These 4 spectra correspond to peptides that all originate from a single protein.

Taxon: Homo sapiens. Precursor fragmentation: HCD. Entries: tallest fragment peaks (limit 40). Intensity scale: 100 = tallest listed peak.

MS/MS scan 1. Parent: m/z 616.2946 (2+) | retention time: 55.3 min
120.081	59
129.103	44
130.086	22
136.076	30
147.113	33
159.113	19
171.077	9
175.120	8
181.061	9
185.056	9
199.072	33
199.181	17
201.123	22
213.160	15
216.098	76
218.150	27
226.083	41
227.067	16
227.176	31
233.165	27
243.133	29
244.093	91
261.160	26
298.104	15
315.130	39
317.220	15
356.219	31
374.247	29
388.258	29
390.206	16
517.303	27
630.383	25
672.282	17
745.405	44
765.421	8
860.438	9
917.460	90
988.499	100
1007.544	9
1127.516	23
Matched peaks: y1-H2O 129.103, y1-NH3 130.086, y1 147.113, y2-NH3 201.123, a2 216.098, y2 218.150, b2-H2O 226.083, b2-NH3 227.067, internal-LE 243.133, b2 244.093, b3-NH3 298.104, b3 315.130, y3 317.220, y4 388.258, y5 517.303, y6 630.383, y7 745.405, y8 860.438, y9 917.460, y10 988.499
ID: NEAGDDLEAVAK (0.99)

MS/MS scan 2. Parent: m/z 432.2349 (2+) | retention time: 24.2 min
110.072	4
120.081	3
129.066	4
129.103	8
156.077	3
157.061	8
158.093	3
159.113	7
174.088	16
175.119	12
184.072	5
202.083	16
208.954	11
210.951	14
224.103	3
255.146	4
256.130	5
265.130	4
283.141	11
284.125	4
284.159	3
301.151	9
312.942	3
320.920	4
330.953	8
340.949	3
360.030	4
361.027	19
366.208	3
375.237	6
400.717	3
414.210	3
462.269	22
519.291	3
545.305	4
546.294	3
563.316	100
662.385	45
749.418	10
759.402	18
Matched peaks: y1-NH3 158.093, a2 174.088, y1 175.119, b2-H2O 184.072, b2 202.083, b3-H2O 283.141, b3-NH3 284.125, b3 301.151, y7-H2O²⁺ 366.208, y3 375.237, y4 462.269, y5-H2O 545.305, y5-NH3 546.294, y5 563.316, y6 662.385, y7 749.418
ID: NSVTSSLR (0.99)

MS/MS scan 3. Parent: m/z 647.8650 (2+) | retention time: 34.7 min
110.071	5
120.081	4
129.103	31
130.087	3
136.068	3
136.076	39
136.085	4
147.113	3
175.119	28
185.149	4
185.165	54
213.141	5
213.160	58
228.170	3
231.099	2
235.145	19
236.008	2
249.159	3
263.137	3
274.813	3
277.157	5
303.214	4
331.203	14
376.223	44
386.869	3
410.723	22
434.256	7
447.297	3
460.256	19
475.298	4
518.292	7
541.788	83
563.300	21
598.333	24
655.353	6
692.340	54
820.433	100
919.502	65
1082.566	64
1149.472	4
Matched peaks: Y immonium 136.076, y1 175.119, a2 185.165, b2 213.160, internal-VK 228.170, internal-YV-CO 235.145, internal-LY-CO 249.159, internal-YV 263.137, internal-LY 277.157, y2 303.214, b3 376.223, y6²⁺ 410.723, y3 434.256, a4 447.297, y7²⁺ 460.256, b4 475.298, y8²⁺ 541.788, y4 563.300, y9²⁺ 598.333, y5 692.340, y6 820.433, y7 919.502, y8 1082.566
ID: VLYVKEEMKR (0.99)

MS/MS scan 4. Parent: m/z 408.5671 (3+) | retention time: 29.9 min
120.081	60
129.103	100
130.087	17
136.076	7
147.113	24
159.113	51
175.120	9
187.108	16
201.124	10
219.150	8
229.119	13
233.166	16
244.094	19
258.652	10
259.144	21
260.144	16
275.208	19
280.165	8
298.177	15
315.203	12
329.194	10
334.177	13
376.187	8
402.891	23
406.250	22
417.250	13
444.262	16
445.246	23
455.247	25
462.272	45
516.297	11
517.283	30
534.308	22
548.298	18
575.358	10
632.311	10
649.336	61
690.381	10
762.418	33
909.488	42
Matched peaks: F immonium 120.081, y1-H2O 129.103, y1-NH3 130.087, y1 147.113, internal-SV-CO 159.113, internal-SV 187.108, internal-LD-CO 201.124, internal-LD 229.119, internal-DQ 244.094, y4-NH3²⁺ 259.144, internal-MK 260.144, y2 275.208, b3-NH3 298.177, b3 315.203, internal-SVF 334.177, internal-FLD 376.187, prec-NH3³⁺ 402.891, y3 406.250, b4-H2O 444.262, b4-NH3 445.246, y7²⁺ 455.247, b4 462.272, y4-H2O 516.297, y4-NH3 517.283, y4 534.308, y9²⁺ 548.298, b5 575.358, y5-NH3 632.311, y5 649.336, b6 690.381, y6 762.418, y7 909.488
ID: KSVFLDQMKK (0.99)

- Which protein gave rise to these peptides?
  eIF5-mimic protein 1 (BZW2, Q9Y6E2).

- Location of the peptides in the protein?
  NEAGDDLEAVAK (39-50), NSVTSSLR (201-208), VLYVKEEMKR (276-285), KSVFLDQMKK (391-400).

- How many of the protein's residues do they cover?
  Out of 419 residues, 40; that is 10%.